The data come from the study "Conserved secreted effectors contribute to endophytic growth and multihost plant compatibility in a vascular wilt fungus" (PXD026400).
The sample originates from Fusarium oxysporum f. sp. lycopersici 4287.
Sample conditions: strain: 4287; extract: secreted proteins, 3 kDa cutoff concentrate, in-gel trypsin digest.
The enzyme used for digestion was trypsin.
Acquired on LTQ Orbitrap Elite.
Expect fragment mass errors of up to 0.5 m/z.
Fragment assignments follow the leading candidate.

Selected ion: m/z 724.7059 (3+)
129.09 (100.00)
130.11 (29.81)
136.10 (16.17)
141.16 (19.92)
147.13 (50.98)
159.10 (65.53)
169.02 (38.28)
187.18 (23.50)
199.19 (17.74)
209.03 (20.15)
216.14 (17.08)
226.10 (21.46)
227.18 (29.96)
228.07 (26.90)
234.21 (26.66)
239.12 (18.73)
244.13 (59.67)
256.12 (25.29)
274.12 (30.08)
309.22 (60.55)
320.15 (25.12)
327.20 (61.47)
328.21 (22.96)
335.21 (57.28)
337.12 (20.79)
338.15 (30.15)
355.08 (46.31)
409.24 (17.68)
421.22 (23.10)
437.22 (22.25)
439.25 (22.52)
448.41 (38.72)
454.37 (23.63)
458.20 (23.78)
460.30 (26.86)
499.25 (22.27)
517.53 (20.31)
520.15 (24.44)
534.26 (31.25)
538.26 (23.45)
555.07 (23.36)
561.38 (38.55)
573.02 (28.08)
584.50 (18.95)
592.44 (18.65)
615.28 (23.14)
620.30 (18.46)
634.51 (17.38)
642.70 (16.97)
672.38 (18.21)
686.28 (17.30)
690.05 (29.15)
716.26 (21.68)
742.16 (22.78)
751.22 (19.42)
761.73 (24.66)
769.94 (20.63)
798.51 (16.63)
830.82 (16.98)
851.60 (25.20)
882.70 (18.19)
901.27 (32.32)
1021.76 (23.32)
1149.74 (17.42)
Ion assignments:
147.13  y1 +K
234.21  y2 +S
335.21  y3 +T
448.41  y4 +I
561.38  y5 +L
1149.74  y11
751.22  y14²⁺ +HTL
187.18  b2 +EG
274.12  b3 +S
672.38  b7
129.09  y1-H2O
216.14  y2-H2O
169.02  b2-H2O
256.12  b3-H2O
355.08  b4-H2O
159.10  a2
Proposed peptides:
  EGSVVEAHTLEGSDSLLITSK (99%)
Modifications: none | Calculated monoisotopic mass: 2171.0958 Da | Mass error: +0.1 ppm | Matched intensity: 34% | Cleavages seen: 9 of 20 | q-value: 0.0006 | Protein's organism: Fusarium oxysporum